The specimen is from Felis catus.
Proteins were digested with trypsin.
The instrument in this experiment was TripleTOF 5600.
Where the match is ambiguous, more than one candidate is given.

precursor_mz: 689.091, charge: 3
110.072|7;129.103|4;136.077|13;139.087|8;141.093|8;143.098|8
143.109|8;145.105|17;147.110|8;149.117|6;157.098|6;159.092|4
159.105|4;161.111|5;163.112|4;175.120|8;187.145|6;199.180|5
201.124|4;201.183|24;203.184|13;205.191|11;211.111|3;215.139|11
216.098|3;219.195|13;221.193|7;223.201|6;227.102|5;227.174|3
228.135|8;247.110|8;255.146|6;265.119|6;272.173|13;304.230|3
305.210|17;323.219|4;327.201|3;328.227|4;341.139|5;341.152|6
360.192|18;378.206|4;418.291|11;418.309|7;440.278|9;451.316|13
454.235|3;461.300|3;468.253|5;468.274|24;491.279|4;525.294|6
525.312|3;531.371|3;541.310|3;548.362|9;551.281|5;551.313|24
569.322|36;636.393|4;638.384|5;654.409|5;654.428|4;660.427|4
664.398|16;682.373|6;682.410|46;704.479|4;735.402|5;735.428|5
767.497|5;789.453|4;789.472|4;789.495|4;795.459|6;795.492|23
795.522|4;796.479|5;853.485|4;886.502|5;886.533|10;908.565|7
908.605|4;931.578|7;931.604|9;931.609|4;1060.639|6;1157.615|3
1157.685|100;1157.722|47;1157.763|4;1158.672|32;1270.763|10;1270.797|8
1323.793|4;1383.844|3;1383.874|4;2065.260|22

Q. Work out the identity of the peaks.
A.
136.08 immonium Y
175.12 y(1)
255.15 y(2)-NH3
272.17 y(2)
305.21 cleaved tag
440.28 a(1)
468.27 b(1)
551.31 b(2)-H2O
569.32 b(2)
654.41 a(3)
664.40 b(3)-H2O
682.41 b(3)
704.48 y(3)
767.50 a(4)
789.47 int(ENLK(itraq8))
795.49 b(4)
886.53 int(PENLK(itraq8))
908.57 b(5)
931.60 y(5)
1060.64 y(6)
1157.69 y(7)
1270.76 y(8)
1383.87 y(9)
2065.26 precursor

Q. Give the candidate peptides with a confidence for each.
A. (itraq8)-YTIIIPENLK(itraq8)PR (prob. 99%)

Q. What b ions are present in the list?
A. b1, b2, b3, b4 and b5.

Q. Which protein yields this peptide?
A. Iron-responsive element-binding protein 1 (ACO1, A0ABI7X6T6), residues 868 to 879.

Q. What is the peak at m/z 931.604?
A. m/z 931.604: y(5), the last 5 residues (NLKPR), charge 1+.

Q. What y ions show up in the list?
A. y1, y2, y3, y5, y6, y7, y8 and y9.